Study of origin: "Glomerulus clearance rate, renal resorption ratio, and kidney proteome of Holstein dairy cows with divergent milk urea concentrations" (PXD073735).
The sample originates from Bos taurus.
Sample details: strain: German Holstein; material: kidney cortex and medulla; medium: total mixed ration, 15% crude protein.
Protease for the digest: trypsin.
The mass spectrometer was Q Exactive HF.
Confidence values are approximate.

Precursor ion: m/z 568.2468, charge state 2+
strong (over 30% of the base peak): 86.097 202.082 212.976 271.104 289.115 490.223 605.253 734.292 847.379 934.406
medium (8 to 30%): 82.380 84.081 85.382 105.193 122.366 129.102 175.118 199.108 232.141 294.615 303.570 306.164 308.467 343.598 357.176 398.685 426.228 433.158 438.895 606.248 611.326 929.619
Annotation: [(86.097, "immonium L/I"), (175.118, "y1"), (202.082, "b2"), (232.141, "y2"), (271.104, "b3-H2O"), (289.115, "b3"), (294.615, "y5-NH3 2+"), (490.223, "y4"), (605.253, "y5"), (734.292, "y6"), (847.379, "y7"), (934.406, "y8")]
Proposed peptide: SNSLEDEEGR
Reliability: 99%
Theoretical neutral mass: 1134.4789 Da; Error: +0.1 ppm; Cleavages seen: 7 of 9; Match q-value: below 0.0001; From protein: Trafficking protein particle complex subunit 8 (TRAPPC8, A0A3Q1N5L8); Protein positions: 1088-1097; Measured neutral mass: 1134.479 Da